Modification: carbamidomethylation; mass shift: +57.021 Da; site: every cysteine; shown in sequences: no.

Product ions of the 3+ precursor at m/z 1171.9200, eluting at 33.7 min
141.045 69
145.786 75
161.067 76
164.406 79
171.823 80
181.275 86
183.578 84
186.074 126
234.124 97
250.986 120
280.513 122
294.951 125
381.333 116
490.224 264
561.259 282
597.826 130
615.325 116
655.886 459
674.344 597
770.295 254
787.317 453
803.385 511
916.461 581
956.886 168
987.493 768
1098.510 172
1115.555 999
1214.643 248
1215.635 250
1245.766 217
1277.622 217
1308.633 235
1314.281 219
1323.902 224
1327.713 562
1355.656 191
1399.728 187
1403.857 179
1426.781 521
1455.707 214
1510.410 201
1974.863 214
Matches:
1. NFPDPDTPPLTIFSSNDDIVLVQALELADEAR at M+1, probability 0.90
Modifications: none
Calculated mass: 3511.7359 Da
Backbone bonds with an ion: 13 of 31
Source protein: Ubiquitin thioesterase OTU1 (YOD1, Q5VVQ6)
Measured neutral mass: 3512.738 Da (M+1 peak)
Order not shown by the fragments: N1-T7, P8-I12, S14-I19, D29-R32
Annotated peaks: [(1115.56, "y10"), (987.49, "y9"), (674.34, "y6"), (916.46, "y8"), (1327.71, "y12"), (1426.78, "y13"), (803.39, "y7"), (787.32, "b7"), (561.26, "y5"), (490.22, "y4"), (770.30, "b7-NH3"), (1214.64, "y11"), (1308.63, "b12"), (1455.71, "b13"), (234.12, "a2")]

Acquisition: Organism: Homo sapiens. Sample details: strain: HEK293T; material: virus-like particles; genotype: GAG-TANK bait. Digestion was done with trypsin. The peptide ions were fragmented by HCD.